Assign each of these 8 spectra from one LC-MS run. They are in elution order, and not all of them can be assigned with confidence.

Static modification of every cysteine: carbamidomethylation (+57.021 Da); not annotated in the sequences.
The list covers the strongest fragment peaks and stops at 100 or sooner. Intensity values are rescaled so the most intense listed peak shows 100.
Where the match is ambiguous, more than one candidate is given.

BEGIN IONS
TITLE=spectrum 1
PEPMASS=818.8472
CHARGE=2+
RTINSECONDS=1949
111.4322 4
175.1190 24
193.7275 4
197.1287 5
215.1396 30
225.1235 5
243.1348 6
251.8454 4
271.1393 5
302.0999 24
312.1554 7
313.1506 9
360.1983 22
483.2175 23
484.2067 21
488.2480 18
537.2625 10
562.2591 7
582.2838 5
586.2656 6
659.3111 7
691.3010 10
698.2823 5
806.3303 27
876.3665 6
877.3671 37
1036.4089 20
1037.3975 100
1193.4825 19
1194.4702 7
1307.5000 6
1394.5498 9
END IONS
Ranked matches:
1. ELSNGVCADESN[+0.9840]GQR (very strong)
Fragment annotation: {"175.12": "y1", "215.14": "a2", "225.12": "b2-H2O", "243.13": "b2", "271.14": "internal-NGV", "312.16": "b3-H2O", "360.20": "y3", "483.22": "b5-H2O", "484.21": "b5-NH3", "562.26": "y5", "582.28": "b6-H2O", "691.30": "y6", "806.33": "y7", "877.37": "y8", "1037.40": "y9", "1193.48": "y11", "1394.55": "y13"}

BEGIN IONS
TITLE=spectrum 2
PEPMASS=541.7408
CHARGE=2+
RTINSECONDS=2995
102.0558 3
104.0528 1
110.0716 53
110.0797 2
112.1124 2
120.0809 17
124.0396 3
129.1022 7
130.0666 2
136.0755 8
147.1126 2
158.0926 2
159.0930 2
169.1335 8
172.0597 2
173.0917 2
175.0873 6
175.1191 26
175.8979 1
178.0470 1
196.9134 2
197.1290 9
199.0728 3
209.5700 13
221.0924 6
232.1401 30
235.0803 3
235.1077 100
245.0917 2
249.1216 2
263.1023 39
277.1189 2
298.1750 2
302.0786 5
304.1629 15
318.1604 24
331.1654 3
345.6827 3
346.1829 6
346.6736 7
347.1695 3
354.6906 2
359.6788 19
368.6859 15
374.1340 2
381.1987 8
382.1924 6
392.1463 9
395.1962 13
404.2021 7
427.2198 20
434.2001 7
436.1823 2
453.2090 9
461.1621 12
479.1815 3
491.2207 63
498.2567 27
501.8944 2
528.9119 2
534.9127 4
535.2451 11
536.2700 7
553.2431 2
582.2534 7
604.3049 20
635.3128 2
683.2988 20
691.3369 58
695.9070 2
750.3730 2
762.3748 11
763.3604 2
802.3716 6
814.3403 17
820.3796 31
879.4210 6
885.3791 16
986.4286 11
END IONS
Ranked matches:
1. DFESLGSDGR (very strong)
Fragment annotation: {"102.06": "E immonium", "120.08": "F immonium", "158.09": "y1-NH3", "175.12": "y1", "232.14": "y2", "235.11": "a2", "245.09": "b2-H2O", "249.12": "internal-FE-CO", "263.10": "b2", "277.12": "internal-FE", "347.17": "y3", "374.13": "b3-H2O", "392.15": "b3", "434.20": "y4", "461.16": "b4-H2O", "479.18": "b4", "491.22": "y5", "604.30": "y6", "691.34": "y7", "802.37": "y8-H2O", "820.38": "y8"}

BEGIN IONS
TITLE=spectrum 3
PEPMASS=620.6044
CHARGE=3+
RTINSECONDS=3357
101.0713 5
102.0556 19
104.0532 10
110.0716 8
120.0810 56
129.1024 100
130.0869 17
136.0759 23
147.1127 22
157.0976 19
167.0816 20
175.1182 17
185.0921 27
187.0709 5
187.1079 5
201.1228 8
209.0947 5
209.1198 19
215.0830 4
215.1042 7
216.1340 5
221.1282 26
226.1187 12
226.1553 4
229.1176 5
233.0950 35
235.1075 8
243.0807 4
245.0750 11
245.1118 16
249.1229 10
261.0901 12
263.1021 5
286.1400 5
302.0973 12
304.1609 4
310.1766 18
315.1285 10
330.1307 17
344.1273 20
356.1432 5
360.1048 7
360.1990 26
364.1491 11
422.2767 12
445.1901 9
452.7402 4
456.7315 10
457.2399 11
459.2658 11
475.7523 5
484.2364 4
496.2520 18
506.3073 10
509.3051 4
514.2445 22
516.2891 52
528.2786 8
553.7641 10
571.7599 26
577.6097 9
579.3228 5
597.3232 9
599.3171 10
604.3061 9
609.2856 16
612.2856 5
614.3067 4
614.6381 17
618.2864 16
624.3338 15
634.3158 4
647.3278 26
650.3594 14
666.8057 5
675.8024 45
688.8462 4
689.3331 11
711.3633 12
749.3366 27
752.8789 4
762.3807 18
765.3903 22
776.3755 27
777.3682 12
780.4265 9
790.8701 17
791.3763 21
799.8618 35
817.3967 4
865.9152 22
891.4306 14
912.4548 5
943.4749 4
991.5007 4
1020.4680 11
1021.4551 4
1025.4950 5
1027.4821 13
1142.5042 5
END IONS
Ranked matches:
1. EMTFDEDSKEMGVANR selected as M+1 (very strong)
Fragment annotation: {"102.06": "a1", "104.05": "M immonium", "120.08": "F immonium", "175.12": "y1", "233.10": "a2", "243.08": "b2-H2O", "261.09": "b2", "344.13": "b3-H2O", "360.10": "internal-DED", "360.20": "y3", "364.15": "internal-TFD", "452.74": "y8 2+", "459.27": "y4", "496.25": "y9 2+", "516.29": "y5", "553.76": "y10 2+", "609.29": "y11-H2O 2+", "618.29": "y11 2+", "647.33": "y6", "666.81": "y12-H2O 2+", "675.80": "y12 2+", "749.34": "y13 2+", "776.38": "y7", "799.86": "y14 2+", "991.50": "y9"}

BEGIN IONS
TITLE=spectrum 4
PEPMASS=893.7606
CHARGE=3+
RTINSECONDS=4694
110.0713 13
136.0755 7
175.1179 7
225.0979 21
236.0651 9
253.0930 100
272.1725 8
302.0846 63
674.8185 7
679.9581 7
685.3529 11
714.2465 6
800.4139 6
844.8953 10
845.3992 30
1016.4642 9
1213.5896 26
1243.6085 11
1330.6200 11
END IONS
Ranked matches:
1. DHPGM[+15.9949]IQVFLGHSGGLDTDGNELPR selected as M+1 (moderate)
2. DHP[+15.9949]GMIQVFLGHSGGLDTDGNELPR selected as M+1 (very weak)
The fragments leave the site open.
Fragment annotation (first sequence): {"110.07": "H immonium", "175.12": "y1", "225.10": "a2", "253.09": "b2", "272.17": "y2", "674.82": "b12 2+", "685.35": "y6", "1016.46": "y9", "1213.59": "y23 2+", "1243.61": "y12", "1330.62": "y13"}

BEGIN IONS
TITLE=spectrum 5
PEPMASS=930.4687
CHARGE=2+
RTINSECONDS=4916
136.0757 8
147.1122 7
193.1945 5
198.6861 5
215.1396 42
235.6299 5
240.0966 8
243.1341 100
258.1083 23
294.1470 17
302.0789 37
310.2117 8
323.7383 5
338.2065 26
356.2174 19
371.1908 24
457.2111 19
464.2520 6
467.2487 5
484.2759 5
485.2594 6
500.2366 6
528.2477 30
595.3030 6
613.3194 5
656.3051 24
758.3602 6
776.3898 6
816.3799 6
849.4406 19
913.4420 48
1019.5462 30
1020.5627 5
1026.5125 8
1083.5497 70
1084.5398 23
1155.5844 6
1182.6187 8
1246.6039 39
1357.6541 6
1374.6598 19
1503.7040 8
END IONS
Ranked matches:
1. ELIEQYGLGTVQAYM[+15.9949]K selected as M+1 (very strong)
Fragment annotation: {"136.08": "Y immonium", "147.11": "y1", "215.14": "a2", "240.10": "internal-EQ-H2O", "243.13": "b2", "258.11": "internal-EQ", "294.15": "y2", "338.21": "b3-H2O", "356.22": "b3", "371.19": "internal-IEQ", "457.21": "y3", "464.25": "y4-CH4SO", "467.25": "b4-H2O", "484.28": "internal-LIEQ", "485.26": "b4", "528.25": "y4", "595.30": "b5-H2O", "613.32": "b5", "656.31": "y5", "758.36": "b6-H2O", "776.39": "b6", "816.38": "b7-NH3", "849.44": "y8-CH4SO", "913.44": "y8", "1019.55": "y10-CH4SO", "1026.51": "y9", "1083.55": "y10", "1182.62": "y11-CH4SO", "1246.60": "y11", "1357.65": "y12-NH3", "1374.66": "y12", "1503.70": "y13"}

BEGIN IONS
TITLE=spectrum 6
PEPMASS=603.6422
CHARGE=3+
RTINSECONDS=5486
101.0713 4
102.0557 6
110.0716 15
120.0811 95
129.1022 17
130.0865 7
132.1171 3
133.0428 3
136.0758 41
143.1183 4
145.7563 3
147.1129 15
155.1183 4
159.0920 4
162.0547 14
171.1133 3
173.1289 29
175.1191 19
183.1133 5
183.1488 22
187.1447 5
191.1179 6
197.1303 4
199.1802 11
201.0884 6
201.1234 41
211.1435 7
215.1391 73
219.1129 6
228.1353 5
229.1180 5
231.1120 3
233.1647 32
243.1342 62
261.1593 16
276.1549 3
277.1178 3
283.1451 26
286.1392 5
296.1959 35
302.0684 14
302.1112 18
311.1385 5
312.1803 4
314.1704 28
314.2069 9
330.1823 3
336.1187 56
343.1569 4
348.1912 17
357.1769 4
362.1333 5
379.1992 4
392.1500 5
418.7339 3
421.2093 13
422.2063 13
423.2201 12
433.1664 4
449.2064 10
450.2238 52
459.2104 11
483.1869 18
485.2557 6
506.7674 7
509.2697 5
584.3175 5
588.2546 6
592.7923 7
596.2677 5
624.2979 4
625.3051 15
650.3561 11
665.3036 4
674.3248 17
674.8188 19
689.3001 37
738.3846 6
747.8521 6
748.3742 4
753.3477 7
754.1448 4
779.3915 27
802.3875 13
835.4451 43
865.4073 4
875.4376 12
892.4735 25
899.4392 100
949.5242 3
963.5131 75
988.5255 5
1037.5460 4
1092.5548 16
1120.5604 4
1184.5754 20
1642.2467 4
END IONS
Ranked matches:
1. LSLFYGDLPITEM[+15.9949]HR selected as M+1 (very strong)
Fragment annotation: {"102.06": "E immonium", "110.07": "H immonium", "120.08": "F immonium", "136.08": "Y immonium", "173.13": "a2", "175.12": "y1", "183.11": "b2-H2O", "201.12": "b2", "286.14": "internal-GDL", "296.20": "b3-H2O", "312.18": "y2", "314.21": "b3", "330.18": "internal-SLF-H2O", "336.12": "internal-YGD", "348.19": "internal-SLF", "449.21": "internal-YGDL", "450.22": "y7 2+", "459.21": "y3", "483.19": "internal-FYGD", "506.77": "y8 2+", "588.25": "y4", "592.79": "y10 2+", "625.31": "y5-CH4SO", "674.32": "y11 2+", "689.30": "y5", "738.38": "y6-CH4SO", "747.85": "y12 2+", "802.39": "y6", "835.45": "y7-CH4SO", "899.44": "y7", "988.53": "b9-H2O", "1184.58": "y10"}

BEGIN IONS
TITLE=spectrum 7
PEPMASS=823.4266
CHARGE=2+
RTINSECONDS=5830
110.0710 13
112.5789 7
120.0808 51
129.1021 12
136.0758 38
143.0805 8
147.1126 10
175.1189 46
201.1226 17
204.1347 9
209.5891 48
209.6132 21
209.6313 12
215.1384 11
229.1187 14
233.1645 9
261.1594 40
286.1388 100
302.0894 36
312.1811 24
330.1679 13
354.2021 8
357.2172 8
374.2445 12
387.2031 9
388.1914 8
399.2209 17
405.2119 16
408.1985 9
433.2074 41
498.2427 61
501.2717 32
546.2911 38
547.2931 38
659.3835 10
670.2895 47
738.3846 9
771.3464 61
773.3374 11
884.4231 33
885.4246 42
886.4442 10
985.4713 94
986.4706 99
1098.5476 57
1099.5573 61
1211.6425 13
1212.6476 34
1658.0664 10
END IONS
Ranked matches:
1. GDLFLLTLTGDGEHR selected as M+2 (very strong)
Fragment annotation: {"110.07": "H immonium", "120.08": "F immonium", "175.12": "y1", "201.12": "internal-DL-CO", "215.14": "internal-LT", "229.12": "internal-DL", "233.16": "internal-LF-CO", "261.16": "internal-LF", "286.14": "b3", "312.18": "y2", "374.24": "internal-LFL", "405.21": "a4", "433.21": "b4", "498.24": "y4", "546.29": "b5", "547.29": "b5 isotope", "659.38": "b6", "670.29": "y6", "771.35": "y7", "884.42": "y8", "885.42": "y8 isotope", "985.47": "y9", "986.47": "y9 isotope", "1098.55": "y10", "1099.56": "y10 isotope", "1211.64": "y11", "1212.65": "y11 isotope"}

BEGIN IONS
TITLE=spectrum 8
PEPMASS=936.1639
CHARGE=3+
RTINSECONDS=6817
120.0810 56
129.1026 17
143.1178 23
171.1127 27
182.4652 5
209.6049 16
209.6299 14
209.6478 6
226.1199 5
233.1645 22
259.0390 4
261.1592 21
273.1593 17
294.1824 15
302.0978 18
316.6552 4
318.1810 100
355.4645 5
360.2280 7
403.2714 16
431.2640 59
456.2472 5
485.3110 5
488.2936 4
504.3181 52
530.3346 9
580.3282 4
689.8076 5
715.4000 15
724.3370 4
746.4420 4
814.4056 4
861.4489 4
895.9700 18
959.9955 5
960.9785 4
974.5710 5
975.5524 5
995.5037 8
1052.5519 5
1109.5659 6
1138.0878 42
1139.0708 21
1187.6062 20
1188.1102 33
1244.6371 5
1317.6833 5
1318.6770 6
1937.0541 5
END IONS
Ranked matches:
1. AVFLVGDLAESQLQNTEKDELPIFK selected as M+2 (strong)
Fragment annotation: {"120.08": "F immonium", "129.10": "y1-H2O", "143.12": "a2", "171.11": "b2", "233.16": "internal-FL-CO", "261.16": "internal-FL", "294.18": "y2", "318.18": "b3", "360.23": "internal-VFL", "403.27": "a4", "431.26": "b4", "504.32": "y4", "530.33": "b5", "746.44": "y6", "960.00": "y16 2+", "995.50": "y17 2+", "1109.57": "y19 2+", "1138.09": "y20 2+", "1187.61": "y21 2+", "1188.11": "y21 2+ isotope", "1317.68": "y23 2+"}

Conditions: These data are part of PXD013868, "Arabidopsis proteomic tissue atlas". The analysed material came from Arabidopsis thaliana. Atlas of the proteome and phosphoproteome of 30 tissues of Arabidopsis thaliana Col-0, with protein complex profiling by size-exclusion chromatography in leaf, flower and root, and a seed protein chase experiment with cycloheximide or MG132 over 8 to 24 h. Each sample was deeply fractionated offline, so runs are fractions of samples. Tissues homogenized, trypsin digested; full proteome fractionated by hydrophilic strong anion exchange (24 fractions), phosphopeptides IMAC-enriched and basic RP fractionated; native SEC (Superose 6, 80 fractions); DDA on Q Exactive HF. The sample: strain: Columbia-0; genotype: wild type. Digestion protease: trypsin. For these measurements the instrument was Q Exactive HF and fragmentation was done by HCD.